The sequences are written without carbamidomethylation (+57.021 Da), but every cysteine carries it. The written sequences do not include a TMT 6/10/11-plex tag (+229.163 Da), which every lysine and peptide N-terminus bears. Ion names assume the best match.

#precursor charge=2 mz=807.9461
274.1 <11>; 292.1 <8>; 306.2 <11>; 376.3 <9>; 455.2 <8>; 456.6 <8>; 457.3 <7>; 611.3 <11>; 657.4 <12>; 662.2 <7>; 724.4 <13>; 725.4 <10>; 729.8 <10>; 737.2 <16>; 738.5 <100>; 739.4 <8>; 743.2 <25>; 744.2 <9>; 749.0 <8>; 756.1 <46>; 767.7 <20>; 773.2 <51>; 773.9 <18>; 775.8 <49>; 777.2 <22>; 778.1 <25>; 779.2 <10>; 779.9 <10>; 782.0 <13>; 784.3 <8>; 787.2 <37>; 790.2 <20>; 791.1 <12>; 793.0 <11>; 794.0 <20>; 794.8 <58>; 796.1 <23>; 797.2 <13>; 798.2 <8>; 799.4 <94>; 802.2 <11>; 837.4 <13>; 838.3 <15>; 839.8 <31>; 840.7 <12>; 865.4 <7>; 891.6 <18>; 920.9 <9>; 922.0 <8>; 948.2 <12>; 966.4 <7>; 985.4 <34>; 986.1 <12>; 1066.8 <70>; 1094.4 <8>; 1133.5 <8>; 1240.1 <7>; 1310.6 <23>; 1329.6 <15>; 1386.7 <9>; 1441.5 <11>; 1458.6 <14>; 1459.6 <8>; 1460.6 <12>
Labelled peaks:
306.2 → y2
455.2 → a3
611.3 → b4
724.4 → b5
778.1 → y6
779.2 → y6 M+1
799.4 → precursor-H2O^2
837.4 → b6
891.6 → y7
1310.6 → y11-H2O
ID: GPVQLIQQSEMR [fairly high, 90%]
Modified residues: only the fixed ones
Molecular formula: C66[13C]4H120N19[15N]O21S
Error: +0.9 ppm
Matched intensity: 18%
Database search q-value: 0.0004
Organism: Mus musculus
Order not fixed by the main ion series: G1-Q4, Q7-E10, M11-R12

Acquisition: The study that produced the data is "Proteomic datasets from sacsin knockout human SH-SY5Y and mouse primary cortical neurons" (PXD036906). Source species: Mus musculus. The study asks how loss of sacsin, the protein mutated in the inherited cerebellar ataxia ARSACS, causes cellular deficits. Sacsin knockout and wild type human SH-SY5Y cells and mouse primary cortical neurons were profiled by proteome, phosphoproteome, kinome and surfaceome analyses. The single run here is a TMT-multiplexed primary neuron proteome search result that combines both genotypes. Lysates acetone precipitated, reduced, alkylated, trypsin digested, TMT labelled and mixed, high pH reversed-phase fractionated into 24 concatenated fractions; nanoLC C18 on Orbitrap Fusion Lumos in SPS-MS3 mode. Cleavage enzyme: trypsin. Fragmentation was carried out by CID. Fragments were measured at unit resolution, so match them within 0.5 m/z.